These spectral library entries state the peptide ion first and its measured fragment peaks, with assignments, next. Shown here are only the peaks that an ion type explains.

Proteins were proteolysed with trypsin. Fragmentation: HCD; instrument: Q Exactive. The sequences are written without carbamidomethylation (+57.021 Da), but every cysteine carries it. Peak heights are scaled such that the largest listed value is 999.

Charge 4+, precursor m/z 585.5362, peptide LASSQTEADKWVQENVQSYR
[173.093, 86] "int(EA-28)"
[175.119, 389] "y1"
[185.129, 254] "b2"
[201.088, 104] "int(EA)"
[216.099, 77] "int(SQ)"
[228.135, 143] "int(VQ)"
[258.107, 89] "int(QE)"
[321.155, 71] "y2-17"
[338.184, 107] "y2"
[408.193, 77] "y3-17"
[425.216, 603] "y3"
[535.260, 132] "y4-18"
[536.250, 208] "y4-17"
[553.275, 999] "y4"
[570.292, 81] "b6-18"
[652.345, 309] "y5"
[766.385, 258] "y6"
[878.406, 93] "y7-17"
[895.430, 200] "y7"
[1006.468, 120] "y8-17"
[1023.493, 139] "y8"
[1105.538, 76] "y9-17"
[1122.555, 130] "y9"
Reliability: near certain, 99%

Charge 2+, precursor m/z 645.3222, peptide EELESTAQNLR
[102.054, 204] "a1"
[175.119, 277] "y1"
[241.080, 363] "b2-18"
[243.133, 345] "int(EL)"
[259.092, 664] "b2"
[354.167, 362] "b3-18"
[530.302, 238] "y4"
[601.340, 454] "y5"
[702.388, 466] "y6"
[789.421, 999] "y7"
[918.459, 676] "y8"
Reliability: near certain, 99%

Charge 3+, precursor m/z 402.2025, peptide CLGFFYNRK
[84.081, 81] "Imm-K-17"
[86.097, 263] "Imm-L/I"
[120.081, 999] "Imm-F"
[129.103, 32] "y1-18"
[130.087, 22] "y1-17"
[133.044, 202] "a1"
[136.076, 207] "Imm-Y"
[147.113, 39] "y1"
[171.113, 24] "int(LG)"
[177.103, 371] "int(GF-28)"
[205.098, 88] "int(GF)"
[246.128, 473] "a2"
[274.123, 59] "b2"
[290.664, 43] "y4^2"
[331.144, 115] "b3"
[352.167, 28] "int(GFF)"
[364.199, 160] "y5^2"
[400.232, 34] "y3-17"
[417.258, 199] "y3"
[434.213, 20] "int(YNR)"
[437.733, 73] "y6^2"
[466.245, 141] "y7^2"
[522.785, 36] "y8^2"
[563.295, 48] "y4-17"
[580.323, 374] "y4"
[710.364, 33] "y5-17"
[727.391, 253] "y5"
[931.486, 32] "y7"
Reliability: near certain, 99%